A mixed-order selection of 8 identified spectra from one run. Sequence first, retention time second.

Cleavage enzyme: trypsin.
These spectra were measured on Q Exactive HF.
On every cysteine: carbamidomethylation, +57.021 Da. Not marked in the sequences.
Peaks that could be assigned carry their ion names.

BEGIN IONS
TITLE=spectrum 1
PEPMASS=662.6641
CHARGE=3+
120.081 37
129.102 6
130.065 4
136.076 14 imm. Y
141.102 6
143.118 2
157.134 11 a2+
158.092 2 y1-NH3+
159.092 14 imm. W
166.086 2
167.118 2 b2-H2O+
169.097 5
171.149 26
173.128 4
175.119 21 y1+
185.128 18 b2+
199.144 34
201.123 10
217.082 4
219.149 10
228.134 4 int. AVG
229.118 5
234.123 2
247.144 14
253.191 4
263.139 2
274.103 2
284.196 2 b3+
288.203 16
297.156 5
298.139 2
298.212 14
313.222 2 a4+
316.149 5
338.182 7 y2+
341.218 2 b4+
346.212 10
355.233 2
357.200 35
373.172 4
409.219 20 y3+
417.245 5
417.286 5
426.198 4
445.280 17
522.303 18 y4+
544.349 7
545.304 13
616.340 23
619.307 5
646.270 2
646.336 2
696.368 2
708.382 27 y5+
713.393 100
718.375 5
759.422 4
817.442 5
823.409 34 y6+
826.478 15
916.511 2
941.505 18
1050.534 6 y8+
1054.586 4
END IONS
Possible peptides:
#1 LAVGLYDGM[+15.9949]NLDWLAYR - 99%
Eluted at 111.5 min

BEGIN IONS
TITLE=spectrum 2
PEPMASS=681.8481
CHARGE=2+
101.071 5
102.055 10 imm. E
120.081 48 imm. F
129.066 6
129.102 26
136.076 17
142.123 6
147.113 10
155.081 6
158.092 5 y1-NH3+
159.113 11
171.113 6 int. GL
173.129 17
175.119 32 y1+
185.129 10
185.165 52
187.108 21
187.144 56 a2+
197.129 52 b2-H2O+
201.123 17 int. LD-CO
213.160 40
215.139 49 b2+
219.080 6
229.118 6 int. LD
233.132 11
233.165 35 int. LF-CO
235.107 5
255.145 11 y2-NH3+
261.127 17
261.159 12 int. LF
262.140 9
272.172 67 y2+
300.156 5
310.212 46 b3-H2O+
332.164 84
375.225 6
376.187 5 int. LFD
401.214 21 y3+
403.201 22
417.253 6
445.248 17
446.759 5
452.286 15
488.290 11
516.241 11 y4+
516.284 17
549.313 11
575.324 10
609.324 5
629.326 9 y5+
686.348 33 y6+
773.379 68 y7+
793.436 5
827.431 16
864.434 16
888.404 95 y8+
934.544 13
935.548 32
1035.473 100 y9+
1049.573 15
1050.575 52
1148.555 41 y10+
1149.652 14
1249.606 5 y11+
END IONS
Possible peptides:
#1 LTLFDSGLDEPR - 99%
Eluted at 94.6 min

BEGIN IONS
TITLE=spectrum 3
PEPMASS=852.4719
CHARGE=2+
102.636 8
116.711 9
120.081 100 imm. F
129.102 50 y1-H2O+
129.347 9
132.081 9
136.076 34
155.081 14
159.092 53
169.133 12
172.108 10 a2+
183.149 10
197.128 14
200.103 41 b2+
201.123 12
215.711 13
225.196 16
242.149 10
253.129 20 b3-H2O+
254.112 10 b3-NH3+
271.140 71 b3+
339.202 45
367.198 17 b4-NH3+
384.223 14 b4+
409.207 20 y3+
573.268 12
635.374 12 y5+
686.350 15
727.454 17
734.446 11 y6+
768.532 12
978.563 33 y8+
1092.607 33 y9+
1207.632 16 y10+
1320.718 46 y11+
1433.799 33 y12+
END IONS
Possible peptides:
#1 QAAILDNPFVLLFDK - 99%
Eluted at 127.6 min

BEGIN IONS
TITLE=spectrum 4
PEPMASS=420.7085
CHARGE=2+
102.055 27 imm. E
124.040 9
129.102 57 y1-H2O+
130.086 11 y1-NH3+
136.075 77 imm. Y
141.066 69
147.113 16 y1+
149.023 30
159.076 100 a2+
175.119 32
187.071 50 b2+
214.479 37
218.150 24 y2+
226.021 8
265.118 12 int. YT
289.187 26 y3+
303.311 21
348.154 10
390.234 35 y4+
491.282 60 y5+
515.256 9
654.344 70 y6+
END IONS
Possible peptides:
#1 GEYTTAAK - 99%
Eluted at 23.2 min

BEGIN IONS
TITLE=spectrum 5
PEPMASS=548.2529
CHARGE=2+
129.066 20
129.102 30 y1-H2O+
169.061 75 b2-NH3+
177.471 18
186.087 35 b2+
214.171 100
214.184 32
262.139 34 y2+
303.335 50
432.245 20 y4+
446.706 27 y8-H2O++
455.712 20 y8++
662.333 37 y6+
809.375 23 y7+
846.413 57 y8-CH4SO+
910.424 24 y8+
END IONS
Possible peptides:
#1 GQTM[+15.9949]TEAVDK - 99%
Eluted at 22.6 min

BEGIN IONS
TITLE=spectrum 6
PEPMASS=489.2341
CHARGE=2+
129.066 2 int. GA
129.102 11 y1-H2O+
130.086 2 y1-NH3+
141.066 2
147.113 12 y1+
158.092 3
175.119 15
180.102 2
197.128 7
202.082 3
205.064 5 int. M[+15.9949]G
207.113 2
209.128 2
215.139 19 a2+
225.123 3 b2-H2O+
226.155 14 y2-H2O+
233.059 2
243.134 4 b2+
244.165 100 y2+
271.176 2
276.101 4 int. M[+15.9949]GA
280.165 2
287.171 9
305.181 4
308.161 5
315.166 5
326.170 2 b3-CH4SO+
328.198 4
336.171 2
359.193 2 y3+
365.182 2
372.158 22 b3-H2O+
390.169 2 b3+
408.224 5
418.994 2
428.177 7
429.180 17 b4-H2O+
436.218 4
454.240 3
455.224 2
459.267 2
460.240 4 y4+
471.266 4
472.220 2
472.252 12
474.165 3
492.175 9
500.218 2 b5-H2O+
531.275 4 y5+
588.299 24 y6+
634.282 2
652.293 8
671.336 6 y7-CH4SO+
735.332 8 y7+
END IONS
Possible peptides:
#1 ELM[+15.9949]GATDPK - 99%
Eluted at 28.1 min

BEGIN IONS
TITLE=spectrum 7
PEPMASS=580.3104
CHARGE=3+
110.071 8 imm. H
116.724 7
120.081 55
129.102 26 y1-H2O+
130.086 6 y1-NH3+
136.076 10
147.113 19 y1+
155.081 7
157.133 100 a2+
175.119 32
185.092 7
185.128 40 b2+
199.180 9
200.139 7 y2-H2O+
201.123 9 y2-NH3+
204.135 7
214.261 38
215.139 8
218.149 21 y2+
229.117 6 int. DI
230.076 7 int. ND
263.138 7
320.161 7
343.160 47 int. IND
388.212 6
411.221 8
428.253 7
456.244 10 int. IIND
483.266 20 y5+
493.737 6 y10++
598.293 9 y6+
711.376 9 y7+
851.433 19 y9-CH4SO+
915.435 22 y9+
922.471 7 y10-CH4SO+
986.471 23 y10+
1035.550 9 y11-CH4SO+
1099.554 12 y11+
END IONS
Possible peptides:
#1 AIINDILAGM[+15.9949]LDAGHAK - 99%
Eluted at 101.4 min

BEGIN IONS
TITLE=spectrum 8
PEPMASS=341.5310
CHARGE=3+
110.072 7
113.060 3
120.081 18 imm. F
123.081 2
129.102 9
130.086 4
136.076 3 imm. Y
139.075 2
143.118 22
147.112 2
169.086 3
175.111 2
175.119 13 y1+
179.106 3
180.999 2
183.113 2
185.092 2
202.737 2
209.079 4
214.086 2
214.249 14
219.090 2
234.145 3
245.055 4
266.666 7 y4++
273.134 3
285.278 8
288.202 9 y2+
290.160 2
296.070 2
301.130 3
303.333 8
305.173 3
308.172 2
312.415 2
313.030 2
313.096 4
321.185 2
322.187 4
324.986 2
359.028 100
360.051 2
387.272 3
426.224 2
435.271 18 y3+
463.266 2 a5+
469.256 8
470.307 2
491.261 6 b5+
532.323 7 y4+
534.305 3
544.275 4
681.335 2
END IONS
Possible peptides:
#1 KYAGAPFLR - 95%
Eluted at 60.9 min